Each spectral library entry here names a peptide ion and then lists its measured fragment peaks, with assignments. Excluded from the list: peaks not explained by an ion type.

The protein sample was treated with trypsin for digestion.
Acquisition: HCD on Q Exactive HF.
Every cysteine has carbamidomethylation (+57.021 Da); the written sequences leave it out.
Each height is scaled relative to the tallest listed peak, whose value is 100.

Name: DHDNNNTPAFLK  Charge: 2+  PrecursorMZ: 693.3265
110.071 9 immonium H
120.081 27 immonium F
129.102 20 y1-H2O
130.086 12 y1-NH3
147.113 35 y1
169.097 3 int PA
216.099 5 int NT
225.098 14 a2
253.093 100 b2
260.197 29 y2
316.167 4 int PAF
350.109 5 b3-H2O
368.119 25 b3
407.265 15 y3
478.301 5 y4
481.189 3 b9-H2O++
482.162 3 b4
575.355 42 y5
596.203 4 b5
635.808 20 y11++
676.406 9 y6
684.320 30 precursor-H2O++
684.814 42 precursor-NH3++
710.247 9 b6
793.280 12 b7-H2O
794.272 4 b7-NH3
811.293 18 b7
979.386 16 b9
1018.537 16 y9
1108.455 3 b10-H2O
1116.532 4 y10-NH3
1126.446 16 b10
1133.555 47 y10
Estimated probability: 99%